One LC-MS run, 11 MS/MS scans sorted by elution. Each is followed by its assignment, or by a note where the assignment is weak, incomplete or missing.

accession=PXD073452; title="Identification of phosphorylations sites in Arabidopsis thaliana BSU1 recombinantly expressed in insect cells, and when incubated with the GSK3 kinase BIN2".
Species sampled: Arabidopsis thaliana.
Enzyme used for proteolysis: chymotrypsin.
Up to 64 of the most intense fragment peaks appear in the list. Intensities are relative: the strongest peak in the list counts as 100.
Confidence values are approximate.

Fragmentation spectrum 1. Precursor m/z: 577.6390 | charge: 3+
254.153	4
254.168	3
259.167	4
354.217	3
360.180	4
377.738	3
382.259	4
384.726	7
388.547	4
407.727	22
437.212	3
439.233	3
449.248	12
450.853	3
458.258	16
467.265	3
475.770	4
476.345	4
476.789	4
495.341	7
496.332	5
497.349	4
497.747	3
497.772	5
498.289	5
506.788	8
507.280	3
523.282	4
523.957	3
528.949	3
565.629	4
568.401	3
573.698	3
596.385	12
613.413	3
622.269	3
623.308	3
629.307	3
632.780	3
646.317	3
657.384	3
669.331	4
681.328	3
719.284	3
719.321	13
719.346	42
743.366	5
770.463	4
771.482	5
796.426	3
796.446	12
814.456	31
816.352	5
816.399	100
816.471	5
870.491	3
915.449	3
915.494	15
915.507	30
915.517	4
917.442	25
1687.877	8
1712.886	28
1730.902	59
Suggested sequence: none found

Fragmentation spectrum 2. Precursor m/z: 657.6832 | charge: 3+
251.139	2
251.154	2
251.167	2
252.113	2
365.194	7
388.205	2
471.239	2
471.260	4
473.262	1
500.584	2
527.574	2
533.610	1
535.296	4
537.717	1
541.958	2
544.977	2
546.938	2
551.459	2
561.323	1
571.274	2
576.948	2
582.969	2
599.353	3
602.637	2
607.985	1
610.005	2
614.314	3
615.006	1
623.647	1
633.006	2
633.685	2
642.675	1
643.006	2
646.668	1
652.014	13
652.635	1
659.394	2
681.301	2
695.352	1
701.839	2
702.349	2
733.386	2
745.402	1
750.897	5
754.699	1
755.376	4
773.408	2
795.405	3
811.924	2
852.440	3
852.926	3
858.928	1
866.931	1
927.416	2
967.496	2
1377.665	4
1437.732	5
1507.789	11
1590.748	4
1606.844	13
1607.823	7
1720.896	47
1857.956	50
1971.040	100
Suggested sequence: IHNVAGVC[+57.0215]HRDLKPQNL, probable
Theoretical neutral mass: 1970.0268 Da
Residues whose order the peaks leave open: G6-L12, P14-L17
Fragment matches: 251.15 -> b2; 365.19 -> b3; 471.26 -> y4; 535.30 -> b5; 599.35 -> y5; 652.01 -> precursor-NH3+++; 745.40 -> y13-H2O++; 750.90 -> b13++; 795.41 -> y14-NH3++; 852.44 -> y15-NH3++; 1507.79 -> y13; 1606.84 -> y14; 1720.90 -> y15; 1857.96 -> y16; 1971.04 -> precursor

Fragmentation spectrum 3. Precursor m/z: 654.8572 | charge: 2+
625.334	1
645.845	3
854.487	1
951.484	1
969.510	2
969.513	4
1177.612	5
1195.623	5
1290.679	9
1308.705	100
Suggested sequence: RRLLEGEDAHL, probable
Theoretical neutral mass: 1307.6946 Da
Residues whose order the peaks leave open: R1-E7, A9-H10
Fragment matches: 645.85 -> precursor-H2O++; 854.49 -> b7; 951.48 -> b8-H2O; 969.51 -> b8; 1177.61 -> b10; 1308.71 -> precursor

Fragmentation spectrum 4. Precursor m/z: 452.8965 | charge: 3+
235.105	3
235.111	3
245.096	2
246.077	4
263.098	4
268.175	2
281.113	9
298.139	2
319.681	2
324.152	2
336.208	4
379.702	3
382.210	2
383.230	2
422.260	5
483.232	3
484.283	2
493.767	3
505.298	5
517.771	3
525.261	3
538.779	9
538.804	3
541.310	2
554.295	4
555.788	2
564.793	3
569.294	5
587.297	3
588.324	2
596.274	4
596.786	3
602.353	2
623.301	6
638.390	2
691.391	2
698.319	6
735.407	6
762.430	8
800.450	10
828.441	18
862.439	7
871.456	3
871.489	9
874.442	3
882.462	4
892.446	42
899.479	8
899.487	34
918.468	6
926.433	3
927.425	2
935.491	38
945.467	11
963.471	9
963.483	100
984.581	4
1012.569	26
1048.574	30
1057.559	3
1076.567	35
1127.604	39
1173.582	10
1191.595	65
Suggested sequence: HKRM[+15.9949]PPEAIDF, secure
Theoretical neutral mass: 1355.6656 Da
Residues whose order the peaks leave open: H1-R3
Fragment matches: 245.10 -> int M[+15.9949]P; 281.11 -> y2; 298.14 -> int PEA; 382.21 -> b6++; 422.26 -> b3; 505.30 -> b4-CH4SO; 569.29 -> b4; 587.30 -> b10-H2O++; 602.35 -> b5-CH4SO; 623.30 -> int PPEAID; 874.44 -> b7-H2O; 892.45 -> b7; 899.49 -> b8-CH4SO; 935.49 -> a8; 945.47 -> b8-H2O; 963.48 -> b8; 1012.57 -> b9-CH4SO; 1048.57 -> a9; 1076.57 -> b9; 1173.58 -> b10-H2O; 1191.60 -> b10

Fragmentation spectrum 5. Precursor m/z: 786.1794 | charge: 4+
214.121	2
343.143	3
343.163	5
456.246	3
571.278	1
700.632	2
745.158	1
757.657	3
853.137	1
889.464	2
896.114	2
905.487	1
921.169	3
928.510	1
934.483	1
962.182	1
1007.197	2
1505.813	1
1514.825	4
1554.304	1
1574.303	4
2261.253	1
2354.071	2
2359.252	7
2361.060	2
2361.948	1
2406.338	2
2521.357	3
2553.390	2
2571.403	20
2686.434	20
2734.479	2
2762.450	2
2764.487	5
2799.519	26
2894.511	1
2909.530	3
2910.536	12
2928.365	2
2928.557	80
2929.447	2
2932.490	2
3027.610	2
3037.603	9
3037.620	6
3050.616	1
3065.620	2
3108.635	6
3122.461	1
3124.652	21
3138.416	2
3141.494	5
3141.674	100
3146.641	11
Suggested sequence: NVEIDPEIQKVKSREREQIKSLNNQF, uncertain
Fragment matches: 214.12 -> b2; 343.16 -> b3; 456.25 -> b4; 571.28 -> b5; 700.63 -> y23++++; 757.66 -> y25++++; 1505.81 -> y25-NH3++; 2553.39 -> y21-H2O; 2571.40 -> y21; 2686.43 -> y22; 2734.48 -> b23; 2799.52 -> y23; 2910.54 -> y24-H2O; 2928.56 -> y24; 3027.61 -> y25; 3141.67 -> precursor

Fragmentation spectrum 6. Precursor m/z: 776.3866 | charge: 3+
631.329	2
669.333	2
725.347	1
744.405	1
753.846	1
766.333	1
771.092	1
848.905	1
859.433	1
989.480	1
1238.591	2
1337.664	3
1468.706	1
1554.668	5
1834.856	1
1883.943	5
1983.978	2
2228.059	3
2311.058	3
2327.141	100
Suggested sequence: VGGETPSPRYGHVMDIAAQRW, probable
Theoretical neutral mass: 2326.1277 Da
Residues whose order the peaks leave open: G2-T5, P6-P8, R9-H12, A17-W21
Fragment matches: 631.33 -> y5; 669.33 -> b13++; 725.35 -> b8; 744.41 -> y6; 848.91 -> b16++; 859.43 -> y7; 1238.59 -> b12; 1337.66 -> b13; 1468.71 -> b14; 1883.94 -> y16; 2228.06 -> y20; 2327.14 -> precursor

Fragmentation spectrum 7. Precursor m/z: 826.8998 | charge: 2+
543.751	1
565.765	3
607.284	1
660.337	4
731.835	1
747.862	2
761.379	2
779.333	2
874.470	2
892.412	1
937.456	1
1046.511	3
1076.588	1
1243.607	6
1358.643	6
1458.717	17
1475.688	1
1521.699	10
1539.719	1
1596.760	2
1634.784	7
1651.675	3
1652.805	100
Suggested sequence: GHPSVEGDITHIDYL, secure
Theoretical neutral mass: 1651.7842 Da
Residues whose order the peaks leave open: G1-H2, P3-E6, G7-D8
Fragment matches: 565.77 -> b11++; 607.28 -> b6; 660.34 -> y5; 761.38 -> y6; 779.33 -> b8; 874.47 -> y7; 892.41 -> b9; 1046.51 -> y9; 1243.61 -> b12; 1358.64 -> b13; 1458.72 -> y13; 1521.70 -> b14

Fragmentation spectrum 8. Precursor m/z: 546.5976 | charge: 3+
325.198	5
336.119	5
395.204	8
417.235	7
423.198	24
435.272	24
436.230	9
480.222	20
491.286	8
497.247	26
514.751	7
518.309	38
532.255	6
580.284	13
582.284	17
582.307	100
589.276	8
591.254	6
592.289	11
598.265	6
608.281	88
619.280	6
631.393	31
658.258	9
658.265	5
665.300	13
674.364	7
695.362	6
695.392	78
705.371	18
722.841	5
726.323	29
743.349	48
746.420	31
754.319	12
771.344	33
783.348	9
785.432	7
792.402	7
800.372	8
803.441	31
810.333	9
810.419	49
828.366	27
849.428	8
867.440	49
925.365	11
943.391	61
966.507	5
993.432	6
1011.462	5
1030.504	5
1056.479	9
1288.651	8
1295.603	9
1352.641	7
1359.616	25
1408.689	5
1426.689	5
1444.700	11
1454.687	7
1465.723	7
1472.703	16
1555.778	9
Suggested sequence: GDIHGQYGDLM[+15.9949]RLF, secure
Theoretical neutral mass: 1636.7668 Da
Residues whose order the peaks leave open: G1-D2
Fragment matches: 336.12 -> int YGD; 395.20 -> a4; 423.20 -> b4; 435.27 -> y3; 436.23 -> int IHGQ; 480.22 -> b5; 518.31 -> y4-CH4SO; 532.26 -> int DLM[+15.9949]R; 580.28 -> a6; 582.31 -> y4; 591.25 -> b6-NH3; 608.28 -> b6; 631.39 -> y5-CH4SO; 695.39 -> y5; 743.35 -> a7; 746.42 -> y6-CH4SO; 754.32 -> b7-NH3; 771.34 -> b7; 792.40 -> y6-H2O; 800.37 -> a8; 803.44 -> y7-CH4SO; 810.42 -> y6; 828.37 -> b8; 849.43 -> y7-H2O; 867.44 -> y7; 943.39 -> b9; 966.51 -> y8-CH4SO; 1030.50 -> y8; 1056.48 -> b10; 1288.65 -> y11-CH4SO; 1352.64 -> y11; 1359.62 -> b12; 1444.70 -> a13; 1454.69 -> b13-H2O; 1465.72 -> y12; 1472.70 -> b13

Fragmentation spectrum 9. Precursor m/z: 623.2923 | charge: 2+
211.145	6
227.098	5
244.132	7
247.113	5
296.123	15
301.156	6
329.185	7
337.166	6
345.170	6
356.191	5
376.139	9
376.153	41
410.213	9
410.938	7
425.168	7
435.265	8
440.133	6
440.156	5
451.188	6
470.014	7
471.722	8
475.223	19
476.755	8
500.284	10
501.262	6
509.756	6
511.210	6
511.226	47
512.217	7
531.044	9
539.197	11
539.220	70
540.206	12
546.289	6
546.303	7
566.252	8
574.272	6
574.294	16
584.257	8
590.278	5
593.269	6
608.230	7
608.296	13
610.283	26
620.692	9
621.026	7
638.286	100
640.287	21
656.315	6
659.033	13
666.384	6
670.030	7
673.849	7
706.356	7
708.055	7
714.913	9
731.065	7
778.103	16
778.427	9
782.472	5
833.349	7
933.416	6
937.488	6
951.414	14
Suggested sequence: VM[+15.9949]EYVPESLY, secure
Theoretical neutral mass: 1244.5635 Da
Residues whose order the peaks leave open: V1-M2, P6-S8, L9-Y10
Fragment matches: 247.11 -> b2; 376.15 -> b3; 475.22 -> b4-CH4SO; 511.23 -> a4; 539.22 -> b4; 590.28 -> y5-H2O; 608.30 -> y5; 638.29 -> b5; 933.42 -> b8-H2O; 951.41 -> b8

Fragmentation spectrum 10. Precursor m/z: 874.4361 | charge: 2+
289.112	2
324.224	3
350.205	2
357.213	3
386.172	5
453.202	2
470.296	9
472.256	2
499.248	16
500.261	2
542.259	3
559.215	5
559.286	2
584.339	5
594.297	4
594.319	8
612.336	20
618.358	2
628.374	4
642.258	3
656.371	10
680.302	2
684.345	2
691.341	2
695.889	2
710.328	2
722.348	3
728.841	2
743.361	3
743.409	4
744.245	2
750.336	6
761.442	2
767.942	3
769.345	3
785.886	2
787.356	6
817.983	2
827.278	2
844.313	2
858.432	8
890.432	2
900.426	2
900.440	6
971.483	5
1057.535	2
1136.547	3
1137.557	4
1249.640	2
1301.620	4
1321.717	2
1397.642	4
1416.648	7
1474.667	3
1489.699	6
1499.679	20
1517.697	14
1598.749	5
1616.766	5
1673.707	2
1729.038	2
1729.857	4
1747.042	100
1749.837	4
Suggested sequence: KDILWSDPTMNDTVL, secure
Theoretical neutral mass: 1746.8498 Da
Residues whose order the peaks leave open: K1-I3, P8-M10
Fragment matches: 357.21 -> b3; 470.30 -> b4; 559.22 -> int PTMND; 594.30 -> b10++; 656.37 -> b5; 743.41 -> b6; 858.43 -> b7; 890.43 -> y8; 1301.62 -> b11; 1416.65 -> b12; 1489.70 -> a13; 1499.68 -> b13-H2O; 1517.70 -> b13; 1598.75 -> b14-H2O; 1616.77 -> b14

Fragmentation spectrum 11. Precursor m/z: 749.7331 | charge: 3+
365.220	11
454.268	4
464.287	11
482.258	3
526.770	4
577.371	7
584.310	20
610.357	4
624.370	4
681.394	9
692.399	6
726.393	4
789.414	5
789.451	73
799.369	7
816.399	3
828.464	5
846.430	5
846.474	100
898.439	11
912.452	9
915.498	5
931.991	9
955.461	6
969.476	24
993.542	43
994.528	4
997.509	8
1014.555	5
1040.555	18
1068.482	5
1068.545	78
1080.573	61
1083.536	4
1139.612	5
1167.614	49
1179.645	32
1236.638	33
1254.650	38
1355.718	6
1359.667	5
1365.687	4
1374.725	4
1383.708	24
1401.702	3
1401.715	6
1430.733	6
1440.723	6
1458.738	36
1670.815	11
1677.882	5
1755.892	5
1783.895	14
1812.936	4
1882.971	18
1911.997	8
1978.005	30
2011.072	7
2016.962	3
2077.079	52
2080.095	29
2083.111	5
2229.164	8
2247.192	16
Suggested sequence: GIVDNARGEGVVSFGPDIVKAF, secure
Theoretical neutral mass: 2246.1695 Da
Residues whose order the peaks leave open: G1-I2, N5-R7, G8-E9, A21-F22
Fragment matches: 365.22 -> y3; 464.29 -> y4; 577.37 -> y5; 584.31 -> b12++; 624.37 -> int PDIVKA; 692.40 -> y6; 726.39 -> b7; 789.45 -> y7; 828.46 -> y8-H2O; 846.47 -> y8; 912.45 -> b9; 931.99 -> y18++; 969.48 -> b10; 993.54 -> y9; 1040.56 -> a11; 1068.55 -> b11; 1080.57 -> y10; 1139.61 -> a12; 1167.61 -> b12; 1179.65 -> y11; 1236.64 -> b13-H2O; 1254.65 -> b13; 1383.71 -> b14-H2O; 1401.72 -> b14; 1430.73 -> a15; 1440.72 -> b15-H2O; 1458.74 -> b15; 1670.82 -> b17; 1783.90 -> b18; 1882.97 -> b19; 1978.01 -> y19; 2011.07 -> b20; 2077.08 -> y20; 2247.19 -> precursor